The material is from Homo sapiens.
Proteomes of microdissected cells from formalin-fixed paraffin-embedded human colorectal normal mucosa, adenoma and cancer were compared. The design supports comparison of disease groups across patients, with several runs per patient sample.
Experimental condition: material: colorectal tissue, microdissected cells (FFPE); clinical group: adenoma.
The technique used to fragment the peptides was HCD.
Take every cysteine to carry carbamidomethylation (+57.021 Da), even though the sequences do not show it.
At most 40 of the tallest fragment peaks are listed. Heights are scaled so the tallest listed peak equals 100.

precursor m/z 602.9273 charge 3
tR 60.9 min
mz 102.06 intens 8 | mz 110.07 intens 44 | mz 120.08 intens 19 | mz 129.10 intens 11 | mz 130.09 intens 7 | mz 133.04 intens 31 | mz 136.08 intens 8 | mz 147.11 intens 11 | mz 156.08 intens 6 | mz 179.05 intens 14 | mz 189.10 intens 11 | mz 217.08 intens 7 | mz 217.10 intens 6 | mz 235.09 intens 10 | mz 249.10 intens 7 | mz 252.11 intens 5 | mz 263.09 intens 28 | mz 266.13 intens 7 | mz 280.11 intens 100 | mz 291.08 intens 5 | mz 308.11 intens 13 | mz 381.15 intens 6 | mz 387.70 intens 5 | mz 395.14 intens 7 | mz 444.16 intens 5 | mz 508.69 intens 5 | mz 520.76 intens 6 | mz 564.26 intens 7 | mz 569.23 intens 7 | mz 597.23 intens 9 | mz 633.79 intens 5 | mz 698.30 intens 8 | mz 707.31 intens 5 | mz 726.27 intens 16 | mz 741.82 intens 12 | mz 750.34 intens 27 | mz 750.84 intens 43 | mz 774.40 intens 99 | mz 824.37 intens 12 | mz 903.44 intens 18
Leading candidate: CFSEENHEPLRTQC, probability 0.99
PTMs: only the fixed ones
Elemental formula: C73H111N23O27S2
Share of listed intensity explained: 71%
Bonds covered: 8 of 13
From protein: Vacuolar protein sorting-associated protein 35 (VPS35, Q96QK1)
Taxon: Homo sapiens
Precursor neutral mass: 1805.760 Da
Ion assignments: immonium E (102.06), immonium H (110.07), immonium F (120.08), a1 (133.04), y1 (179.05), int(NH) (252.11), a2 (280.11), b2 (308.11), int(ENH) (381.15), y6++ (387.70), b3 (395.14), y8++ (520.76), y4 (564.26), y10-NH3++ (633.79), b12-H2O++ (741.82), y12++ (750.34), b12++ (750.84), y6 (774.40), y7 (903.44)